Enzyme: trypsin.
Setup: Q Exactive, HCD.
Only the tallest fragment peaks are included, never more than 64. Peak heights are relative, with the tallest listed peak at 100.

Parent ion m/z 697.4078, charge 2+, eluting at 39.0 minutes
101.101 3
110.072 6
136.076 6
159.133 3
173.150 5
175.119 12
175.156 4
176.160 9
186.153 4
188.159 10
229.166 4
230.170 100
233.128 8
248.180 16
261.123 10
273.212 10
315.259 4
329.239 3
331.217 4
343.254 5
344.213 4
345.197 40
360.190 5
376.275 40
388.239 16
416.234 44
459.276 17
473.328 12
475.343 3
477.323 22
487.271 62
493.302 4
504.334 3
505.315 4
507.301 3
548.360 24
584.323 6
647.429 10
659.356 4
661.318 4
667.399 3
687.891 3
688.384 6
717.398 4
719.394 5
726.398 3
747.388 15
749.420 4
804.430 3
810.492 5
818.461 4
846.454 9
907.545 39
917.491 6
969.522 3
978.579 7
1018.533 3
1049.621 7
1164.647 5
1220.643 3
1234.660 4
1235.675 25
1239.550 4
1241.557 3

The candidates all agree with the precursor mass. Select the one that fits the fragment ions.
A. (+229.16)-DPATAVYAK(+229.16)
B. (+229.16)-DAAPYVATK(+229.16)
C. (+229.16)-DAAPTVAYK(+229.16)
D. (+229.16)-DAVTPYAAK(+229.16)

Answer: B, (+229.16)-DAAPYVATK(+229.16). Ion types: b and y; matched: 4 for A, 16 for B, 10 for C and 6 for D.

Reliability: secure, 99%
What each peak is: 230.17 tag ion, 487.27 b(3)+, 416.23 b(2)+, 345.20 b(1)+, 376.28 y(1)+, 907.55 y(6)+, 548.36 y(3)+, 477.32 y(2)+, 459.28 a(3)+, 388.24 a(2)+, 747.39 b(5)+, 647.43 y(4)+, 261.12 int PY, 846.45 b(6)+, 233.13 int PY-CO, 978.58 y(7)+, 1049.62 y(8)+, 917.49 b(7)+, 136.08 imm Y, 584.32 b(4)+, 719.39 a(5)+, 360.19 int PYV, 810.49 y(5)+, 818.46 a(6)+, 1018.53 b(8)+